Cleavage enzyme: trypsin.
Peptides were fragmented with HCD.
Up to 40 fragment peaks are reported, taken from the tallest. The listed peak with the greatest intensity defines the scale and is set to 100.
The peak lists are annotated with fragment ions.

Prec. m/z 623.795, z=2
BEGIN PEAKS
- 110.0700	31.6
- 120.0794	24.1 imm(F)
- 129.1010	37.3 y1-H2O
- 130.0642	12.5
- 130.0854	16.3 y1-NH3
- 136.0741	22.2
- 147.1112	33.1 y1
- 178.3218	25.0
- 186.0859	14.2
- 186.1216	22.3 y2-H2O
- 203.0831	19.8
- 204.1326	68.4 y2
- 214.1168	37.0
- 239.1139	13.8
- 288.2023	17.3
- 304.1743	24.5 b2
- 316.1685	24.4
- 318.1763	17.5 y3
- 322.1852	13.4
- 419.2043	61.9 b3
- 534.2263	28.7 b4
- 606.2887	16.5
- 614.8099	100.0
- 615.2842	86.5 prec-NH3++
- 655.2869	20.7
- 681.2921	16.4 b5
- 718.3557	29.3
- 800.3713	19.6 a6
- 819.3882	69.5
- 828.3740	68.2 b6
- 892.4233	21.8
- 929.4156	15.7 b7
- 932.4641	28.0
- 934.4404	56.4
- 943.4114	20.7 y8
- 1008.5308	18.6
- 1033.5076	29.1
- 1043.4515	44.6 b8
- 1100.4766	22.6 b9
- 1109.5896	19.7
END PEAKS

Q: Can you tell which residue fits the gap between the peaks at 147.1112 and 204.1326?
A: Delta = 57.0214; match: glycine (G) (residue mass 57.0215).

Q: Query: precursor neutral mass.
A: A neutral mass of 1245.575 Da follows from (m/z − 1.00728) × 2.

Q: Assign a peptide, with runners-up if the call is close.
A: {"RFN[Deamidated]DFFTNGK": "95%"}

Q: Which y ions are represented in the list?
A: y1, y2, y3 and y8.